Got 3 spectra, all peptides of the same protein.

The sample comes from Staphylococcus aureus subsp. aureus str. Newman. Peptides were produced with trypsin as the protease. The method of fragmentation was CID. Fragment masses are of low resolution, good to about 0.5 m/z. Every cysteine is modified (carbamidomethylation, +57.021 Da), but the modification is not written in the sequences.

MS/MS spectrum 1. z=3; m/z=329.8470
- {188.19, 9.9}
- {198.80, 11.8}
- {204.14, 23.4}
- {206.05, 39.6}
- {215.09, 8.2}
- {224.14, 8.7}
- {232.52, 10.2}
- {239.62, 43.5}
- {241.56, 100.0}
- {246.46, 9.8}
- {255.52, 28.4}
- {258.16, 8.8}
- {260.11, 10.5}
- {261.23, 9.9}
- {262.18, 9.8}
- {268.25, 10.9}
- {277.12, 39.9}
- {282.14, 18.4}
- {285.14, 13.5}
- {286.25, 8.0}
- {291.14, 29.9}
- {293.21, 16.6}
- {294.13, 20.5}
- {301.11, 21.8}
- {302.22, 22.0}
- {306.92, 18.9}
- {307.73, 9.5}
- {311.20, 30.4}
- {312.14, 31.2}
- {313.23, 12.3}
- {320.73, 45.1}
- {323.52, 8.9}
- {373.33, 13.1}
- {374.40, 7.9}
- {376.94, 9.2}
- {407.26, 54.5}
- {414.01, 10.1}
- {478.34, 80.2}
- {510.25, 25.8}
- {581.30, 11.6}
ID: GHDSIAIFK
Estimated probability: 0.98
Identified fragments: 294.13 is y2; 407.26 is y3; 478.34 is y4; 239.62 is y4^2; 311.20 is y8^3; 510.25 is b5; 581.30 is b6; 291.14 is b6^2; 282.14 is a3 or b6-H2O^2

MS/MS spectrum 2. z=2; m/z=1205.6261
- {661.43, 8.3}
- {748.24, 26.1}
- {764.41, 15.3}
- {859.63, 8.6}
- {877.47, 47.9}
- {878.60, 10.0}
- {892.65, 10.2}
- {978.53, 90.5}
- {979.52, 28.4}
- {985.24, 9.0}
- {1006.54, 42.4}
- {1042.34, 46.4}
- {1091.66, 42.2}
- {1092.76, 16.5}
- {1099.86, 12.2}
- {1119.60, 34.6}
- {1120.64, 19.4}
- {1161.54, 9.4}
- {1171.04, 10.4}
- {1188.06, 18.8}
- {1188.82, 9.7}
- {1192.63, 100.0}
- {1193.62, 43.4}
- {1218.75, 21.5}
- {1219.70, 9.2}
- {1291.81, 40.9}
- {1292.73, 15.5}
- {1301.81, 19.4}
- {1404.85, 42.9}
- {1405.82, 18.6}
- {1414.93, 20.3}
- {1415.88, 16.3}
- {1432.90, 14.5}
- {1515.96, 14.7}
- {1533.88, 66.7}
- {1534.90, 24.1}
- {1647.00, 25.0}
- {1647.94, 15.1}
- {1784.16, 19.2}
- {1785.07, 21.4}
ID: VLDNGQHLELVTITESGGQFPR
Estimated probability: 0.99
Identified fragments: 661.43 is y6; 978.53 is y9; 1091.66 is y10; 1192.63 is y11; 1291.81 is y12; 1404.85 is y13; 1533.88 is y14; 1647.00 is y15; 1784.16 is y16; 892.65 is y16^2; 985.24 is y18^2; 1042.34 is y19^2; 1099.86 is y20^2; 764.41 is b7; 1006.54 is b9; 1119.60 is b10; 1218.75 is b11; 1432.90 is b13; 1301.81 is b12-H2O; 1414.93 is b13-H2O; 1515.96 is b14-H2O; 877.47 is y8 or b8; 979.52 is y9 13C; 1092.76 is y10 13C; 1120.64 is b10 13C; 1193.62 is y11 13C; 1219.70 is b11 13C; 1292.73 is y12 13C; 1405.82 is y13 13C; 1415.88 is b13-H2O 13C; 1534.90 is y14 13C; 1647.94 is y15 13C; 1785.07 is y16 13C

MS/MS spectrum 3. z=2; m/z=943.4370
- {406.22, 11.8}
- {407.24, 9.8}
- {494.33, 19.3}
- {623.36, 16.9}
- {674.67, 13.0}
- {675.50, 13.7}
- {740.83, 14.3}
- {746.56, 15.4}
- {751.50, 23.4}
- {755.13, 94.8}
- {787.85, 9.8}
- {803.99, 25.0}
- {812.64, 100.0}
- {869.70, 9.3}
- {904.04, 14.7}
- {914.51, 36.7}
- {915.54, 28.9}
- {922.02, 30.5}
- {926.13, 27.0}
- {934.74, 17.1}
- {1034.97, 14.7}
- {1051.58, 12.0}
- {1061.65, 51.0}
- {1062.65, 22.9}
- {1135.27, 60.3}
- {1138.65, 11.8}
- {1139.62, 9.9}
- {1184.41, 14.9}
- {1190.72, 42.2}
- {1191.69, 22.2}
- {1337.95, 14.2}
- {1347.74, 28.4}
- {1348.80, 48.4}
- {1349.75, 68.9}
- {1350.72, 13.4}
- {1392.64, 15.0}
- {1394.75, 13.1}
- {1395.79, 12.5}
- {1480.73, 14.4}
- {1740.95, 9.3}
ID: FDDNGFEFYKESLFK
Estimated probability: 0.99
Identified fragments: 494.33 is y4; 623.36 is y5; 751.50 is y6; 914.51 is y7; 1061.65 is y8; 1190.72 is y9; 1394.75 is y11; 755.13 is y12^2; 812.64 is y13^2; 1392.64 is b11; 934.74 is prec-H2O^2; 1062.65 is y8 13C; 1191.69 is y9 13C; 1395.79 is y11 13C

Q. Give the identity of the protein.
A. Uncharacterized protein SAV1921 (SAV1921, Q99SW6).

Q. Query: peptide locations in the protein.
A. FDDNGFEFYKESLFK (173-187), GHDSIAIFK (261-269), VLDNGQHLELVTITESGGQFPR (270-291).

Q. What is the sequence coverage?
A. Coverage: 46 of 342 residues, 13%.